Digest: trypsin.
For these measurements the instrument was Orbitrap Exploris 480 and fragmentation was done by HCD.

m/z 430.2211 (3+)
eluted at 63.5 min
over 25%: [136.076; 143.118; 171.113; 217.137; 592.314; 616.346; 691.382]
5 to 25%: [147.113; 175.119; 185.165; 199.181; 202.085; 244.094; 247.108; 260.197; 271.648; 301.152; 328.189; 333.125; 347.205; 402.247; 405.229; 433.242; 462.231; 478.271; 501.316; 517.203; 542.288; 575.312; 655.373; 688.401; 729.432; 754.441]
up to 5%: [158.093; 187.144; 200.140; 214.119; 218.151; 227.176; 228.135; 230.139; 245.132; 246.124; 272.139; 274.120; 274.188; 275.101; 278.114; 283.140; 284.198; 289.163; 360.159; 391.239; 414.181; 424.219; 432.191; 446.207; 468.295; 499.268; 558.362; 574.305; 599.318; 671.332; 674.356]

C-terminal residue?
Arginine [R].

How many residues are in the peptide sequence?
The peptide is 10 residues long.

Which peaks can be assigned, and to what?
136.076 (imm Y), 542.288 (y4), 175.119 (y1), 655.373 (y5), 405.229 (y3), 271.648 (y4(2+)), 517.203 (b4-H2O), 433.242 (y7-NH3(2+)), 328.189 (y5(2+)), 754.441 (y6), 274.188 (y2), 274.120 (b2-H2O), 158.093 (y1-NH3), 499.268 (y8(2+)), 424.219 (precursor-H2O(3+)), 275.101 (b2-NH3)

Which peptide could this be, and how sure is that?
QYDQVLHMVR
Conf.: 0.99
Likely interfering peptide: MIDVLNR, 2+, precursor 430.74. Ions: 245.132 (b2), 289.163 (y2), 360.159 (b3), 402.247 (y3), 501.316 (y4), 616.346 (y5), 729.432 (y6)